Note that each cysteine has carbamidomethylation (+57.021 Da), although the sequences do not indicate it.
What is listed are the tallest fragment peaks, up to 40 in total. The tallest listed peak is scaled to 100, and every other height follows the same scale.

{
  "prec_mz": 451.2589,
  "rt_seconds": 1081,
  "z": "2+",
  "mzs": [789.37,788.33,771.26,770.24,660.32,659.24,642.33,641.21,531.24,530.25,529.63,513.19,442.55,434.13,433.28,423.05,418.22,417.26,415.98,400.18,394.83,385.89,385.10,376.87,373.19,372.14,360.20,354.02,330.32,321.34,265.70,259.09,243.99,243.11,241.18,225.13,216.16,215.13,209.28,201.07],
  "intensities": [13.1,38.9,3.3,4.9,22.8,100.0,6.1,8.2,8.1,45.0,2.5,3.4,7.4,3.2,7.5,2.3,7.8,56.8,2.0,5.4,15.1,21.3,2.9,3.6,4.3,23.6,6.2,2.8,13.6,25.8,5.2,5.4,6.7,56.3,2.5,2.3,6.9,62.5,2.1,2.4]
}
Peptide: LEELGGKR (firm)
Modifications: none; Molecular formula: C38H68N12O13; Theoretical neutral mass: 900.5029 Da; Precursor mass error: +0.4 ppm; Intensity explained: 87%; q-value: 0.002; Protein: Sulfite reductase [NADPH] flavoprotein alpha-component (cysJ, O32214); Protein positions: 176-183; Species: Bacillus subtilis
Assignments:
y4^2+: 209.28
a2: 215.13
b2-H2O: 225.13
b2: 243.11
y5^2+: 265.70
y6-H2O^2+: 321.34
y6^2+: 330.32
y3: 360.20
b3: 372.14
b3 iso1: 373.19
y7-H2O^2+: 385.89
y7^2+: 394.83
y4-NH3: 400.18
y4: 417.26
y4 iso1: 418.22
y5-NH3: 513.19
y5: 530.25
y5 iso1: 531.24
y6: 659.24
y6 iso1: 660.32
y7: 788.33
y7 iso1: 789.37

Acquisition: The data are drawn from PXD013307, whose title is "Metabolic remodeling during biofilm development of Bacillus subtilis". Sample from Bacillus subtilis subsp. subtilis NCIB 3610 = ATCC 6051 = DSM 10. Sample conditions: strain: NCIB 3610; material: pellicle biofilm cells; time: 32 h. Protease for the digest: trypsin. Dissociation method: HCD. Low-resolution MS/MS; allow 0.5 m/z on fragment masses.